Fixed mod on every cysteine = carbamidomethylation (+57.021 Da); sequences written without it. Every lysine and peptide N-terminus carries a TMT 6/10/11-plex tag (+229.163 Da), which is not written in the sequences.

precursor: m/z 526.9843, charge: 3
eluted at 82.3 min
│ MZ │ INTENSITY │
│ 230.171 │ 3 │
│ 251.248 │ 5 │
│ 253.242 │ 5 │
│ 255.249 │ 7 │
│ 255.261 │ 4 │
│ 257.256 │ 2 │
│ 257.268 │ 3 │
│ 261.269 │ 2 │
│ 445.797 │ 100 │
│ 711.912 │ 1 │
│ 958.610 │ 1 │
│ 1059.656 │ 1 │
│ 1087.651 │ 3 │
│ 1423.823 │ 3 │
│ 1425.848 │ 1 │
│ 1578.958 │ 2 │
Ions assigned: 230.171 = intact tag, 958.610 = b5, 1059.656 = a6, 1087.651 = b6
Sequence: KATAQEFLGR
Chance of being right: 60%

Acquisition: The biological material was derived from Cyprinodon variegatus. The sample: run type: fraction series; material: liver; sex: male; TMT mix: 5 ethinyl estradiol 100 ng/L pools and 5 solvent control (DMSO) pools; time: 7 days exposure. The digesting enzyme was trypsin. Which instrument? LTQ Orbitrap Elite.